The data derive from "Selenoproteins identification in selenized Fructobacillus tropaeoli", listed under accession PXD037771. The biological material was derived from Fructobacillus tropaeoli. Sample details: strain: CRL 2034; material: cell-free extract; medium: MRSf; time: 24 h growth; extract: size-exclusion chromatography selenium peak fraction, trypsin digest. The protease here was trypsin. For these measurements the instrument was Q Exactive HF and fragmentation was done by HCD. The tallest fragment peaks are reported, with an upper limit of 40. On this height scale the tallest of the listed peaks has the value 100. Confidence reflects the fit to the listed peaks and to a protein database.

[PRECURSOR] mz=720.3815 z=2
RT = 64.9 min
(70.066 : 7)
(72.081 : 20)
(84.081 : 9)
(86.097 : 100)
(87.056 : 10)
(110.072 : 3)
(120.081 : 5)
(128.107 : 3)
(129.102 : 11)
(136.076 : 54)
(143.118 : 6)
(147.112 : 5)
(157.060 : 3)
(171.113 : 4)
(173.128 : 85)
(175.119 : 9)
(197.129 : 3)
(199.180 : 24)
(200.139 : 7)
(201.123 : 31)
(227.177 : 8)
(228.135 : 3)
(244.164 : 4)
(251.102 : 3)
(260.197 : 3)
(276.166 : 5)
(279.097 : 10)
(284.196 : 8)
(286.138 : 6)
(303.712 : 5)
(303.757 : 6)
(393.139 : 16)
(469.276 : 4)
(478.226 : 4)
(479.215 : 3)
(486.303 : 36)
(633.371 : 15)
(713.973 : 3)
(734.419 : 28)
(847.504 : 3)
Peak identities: 175.12 (y1) | 276.17 (y2) | 486.30 (y4) | 633.37 (y5) | 734.42 (y6) | 847.50 (y7) | 201.12 (b2) | 479.22 (b4) | 469.28 (y4-NH3) | 173.13 (a2) | 200.14 (int(NI-CO)) | 228.14 (int(NI)) | 251.10 (int(YD-CO)) | 279.10 (int(YD)) | 393.14 (int(YDN)) | 70.07 (Imm-P) | 86.10 (Imm-L/I) | 87.06 (Imm-N) | 120.08 (Imm-F) | 136.08 (Imm-Y)
Rank 1: SIYDNITFPLTR, high, 99%
Molecular formula: C66H102N16O20
Precursor error: +2.0 ppm
Cleavages seen: 8 of 11
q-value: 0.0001
From protein: ATPase component (PstB) (FTRO_0013610, A0A3F3GZ30)
Neutral mass: 1438.748 Da